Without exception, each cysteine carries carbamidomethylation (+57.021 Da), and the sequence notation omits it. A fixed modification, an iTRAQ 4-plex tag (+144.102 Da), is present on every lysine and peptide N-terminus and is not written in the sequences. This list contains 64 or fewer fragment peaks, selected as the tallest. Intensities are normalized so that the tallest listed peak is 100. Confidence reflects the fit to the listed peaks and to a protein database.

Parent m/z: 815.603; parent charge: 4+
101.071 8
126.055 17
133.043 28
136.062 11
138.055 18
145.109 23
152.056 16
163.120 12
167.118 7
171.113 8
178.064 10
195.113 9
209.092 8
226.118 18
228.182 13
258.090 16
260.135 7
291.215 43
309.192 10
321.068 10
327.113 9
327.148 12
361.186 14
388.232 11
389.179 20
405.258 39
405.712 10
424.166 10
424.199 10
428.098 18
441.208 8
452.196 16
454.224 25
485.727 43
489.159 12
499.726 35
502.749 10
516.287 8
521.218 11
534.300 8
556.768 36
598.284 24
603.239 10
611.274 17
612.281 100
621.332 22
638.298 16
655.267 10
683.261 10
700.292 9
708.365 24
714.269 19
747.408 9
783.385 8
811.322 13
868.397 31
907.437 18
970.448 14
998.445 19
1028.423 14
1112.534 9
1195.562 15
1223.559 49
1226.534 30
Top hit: KCTCCPQPPPCCAQPTCCSSENK [90%]
Elemental formula: C120[13C]9H211N38[15N]3O43S7
Calculated mass: 3258.3842 Da
Share of listed intensity explained: 50%
Backbone bonds with an ion: 10 of 22
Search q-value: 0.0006
Species: Mus musculus
Residues whose order the peaks leave open: K1-C5, P6-Q7, P8-Q14, P15-T16
Peak identities:
| m/z | ion |
|---|---|
| 101.07 | imm Q |
| 133.04 | imm C(cam) |
| 145.11 | whole tag |
| 291.22 | y1 |
| 388.23 | y2-NH3 |
| 405.26 | y2 |
| 452.20 | internal PPPC |
| 489.16 | internal PCCA |
| 499.73 | b5++ |
| 516.29 | y3-H2O |
| 534.30 | y3 |
| 612.28 | b7++ |
| 621.33 | y4 |
| 683.26 | internal PPPCCA |
| 708.37 | y5 |
| 714.27 | internal PPCCAQ |
| 868.40 | y6 |
| 970.45 | a5 |
| 998.45 | b5 |
| 1028.42 | y7 |
| 1195.56 | a7 |
| 1223.56 | b7 |
| 1226.53 | y9 |

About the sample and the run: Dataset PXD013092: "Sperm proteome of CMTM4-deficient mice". Sample from Mus musculus. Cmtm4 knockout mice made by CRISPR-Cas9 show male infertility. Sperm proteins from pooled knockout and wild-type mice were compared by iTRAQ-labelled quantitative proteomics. The sample: material: sperm; itraq mix: Cmtm4 knockout and wild type. Proteins were digested with trypsin. MS instrument: Q Exactive.